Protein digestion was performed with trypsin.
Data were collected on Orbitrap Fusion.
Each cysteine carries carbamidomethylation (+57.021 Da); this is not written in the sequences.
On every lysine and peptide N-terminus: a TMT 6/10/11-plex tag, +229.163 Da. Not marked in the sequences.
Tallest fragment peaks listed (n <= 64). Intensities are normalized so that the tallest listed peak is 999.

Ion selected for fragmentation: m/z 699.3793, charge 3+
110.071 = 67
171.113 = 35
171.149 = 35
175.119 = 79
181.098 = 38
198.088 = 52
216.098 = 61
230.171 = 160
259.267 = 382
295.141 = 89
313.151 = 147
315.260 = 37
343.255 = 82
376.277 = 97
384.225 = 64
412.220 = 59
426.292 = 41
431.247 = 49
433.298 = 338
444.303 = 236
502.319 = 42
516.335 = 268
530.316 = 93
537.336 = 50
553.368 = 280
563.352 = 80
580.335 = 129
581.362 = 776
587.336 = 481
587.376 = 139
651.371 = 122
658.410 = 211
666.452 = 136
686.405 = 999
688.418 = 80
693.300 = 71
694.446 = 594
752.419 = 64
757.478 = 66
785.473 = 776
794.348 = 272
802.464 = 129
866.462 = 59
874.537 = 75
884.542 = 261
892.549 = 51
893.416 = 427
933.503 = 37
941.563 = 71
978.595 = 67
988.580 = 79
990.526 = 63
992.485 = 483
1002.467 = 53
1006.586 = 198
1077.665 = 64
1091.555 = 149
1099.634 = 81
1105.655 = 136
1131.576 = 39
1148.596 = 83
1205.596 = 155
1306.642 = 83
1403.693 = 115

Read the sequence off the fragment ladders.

Precursor neutral mass is 2095.116 Da (m/z 699.3793, charge state 3+).

y series, read from the C-terminus, beginning at water plus a proton (19.018):
y1 376.277: +357.259 = K(+229.16)
y2 433.298: +57.021 = G
y3 580.335: +147.037 = M(+15.99)
y4 651.371: +71.036 = A
y5 752.419: +101.048 = T
y6 866.462: +114.043 = N
What is left from the last y ion to MH+: 1229.66 = a stretch of undetermined residues

b ions, from the N-terminus, starting at a proton (1.007):
b ion 431.247: +430.240 = a gap, perhaps N + S, after taking off the terminal +229.16
b ion 530.316: +99.069 = V
b ion 587.336: +57.020 = G
b ion 686.405: +99.069 = V
b ion 785.473: +99.068 = V
b ion 884.542: +99.069 = V
b ion 941.563: +57.021 = G
b ion 1099.634: +158.071 = a gap, perhaps A + S, or G + T

From b 1099.634, y 866.462 and the neutral mass: 131.03 = M

That gives (430.240 Da)VGVVVG(158.071 Da)MNTAM(ox)GK; these steps do not settle the rest.

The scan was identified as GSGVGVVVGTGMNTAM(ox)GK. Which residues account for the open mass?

430.240: (tmt)-GSG, 430.238 by calculation
158.071: TG, 158.069 by calculation
Total: 2095.117 Da calculated, 2095.116 Da from the precursor.

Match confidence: 0.99
Peak identities: y1 376.28; y2 433.30; y3 580.34; y4 651.37; y5 752.42; y6 866.46; b3 431.25; b4 530.32; b5 587.34; b6 686.41; b7 785.47; b8 884.54; b9 941.56; b11 1099.63; y3-CH4SO 516.34; y4-CH4SO 587.38; y5-CH4SO 688.42; y6-CH4SO 802.46; y7-CH4SO 933.50; y8-CH4SO 990.53; y10-CH4SO 1148.60; a4 502.32; a6 658.41; a7 757.48; int. GTG-H2O 198.09; int. GTG 216.10; intact tag 230.17
Likely interfering peptide: ITHLPTNVVVTCQTER/3 at m/z 699.72, with y1 175.12; b2 444.30; b3 581.36; y5 693.30; b4 694.45; y6 794.35; b6 892.55; y7 893.42; y8 992.49; b7 1006.59; y9 1091.56; b8 1105.66; y10 1205.60; y11 1306.64; y12 1403.69